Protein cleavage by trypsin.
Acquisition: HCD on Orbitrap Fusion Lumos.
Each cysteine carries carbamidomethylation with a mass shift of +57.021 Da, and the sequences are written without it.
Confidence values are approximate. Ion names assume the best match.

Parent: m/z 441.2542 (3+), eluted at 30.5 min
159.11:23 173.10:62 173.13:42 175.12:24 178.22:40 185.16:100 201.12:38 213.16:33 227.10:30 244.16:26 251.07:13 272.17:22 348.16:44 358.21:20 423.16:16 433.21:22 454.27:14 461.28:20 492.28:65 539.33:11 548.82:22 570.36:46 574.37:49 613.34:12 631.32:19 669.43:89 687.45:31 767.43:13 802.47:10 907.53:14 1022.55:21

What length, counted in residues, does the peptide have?
Residues: 12.

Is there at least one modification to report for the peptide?
Nope.

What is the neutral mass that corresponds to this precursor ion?
1320.741 Da, the result of (m/z minus 1.00728) times 3.

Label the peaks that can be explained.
{"y1 +R": 175.12, "y4 +TGK": 461.28, "y5 +I": 574.37, "y6 +I": 687.45, "y8 +GY": 907.53, "y8^2": 454.27, "y9 +D": 1022.55, "b2 +VT": 201.12, "a2": 173.13}

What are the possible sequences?
1. VTVDGYIITGKR [0.99]

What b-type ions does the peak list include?
b2.

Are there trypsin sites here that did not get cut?
Total missed: 1 (after K11).

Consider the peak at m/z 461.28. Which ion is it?
That peak, m/z 461.28, is y4: the last 4 residues (TGKR), charge 1+.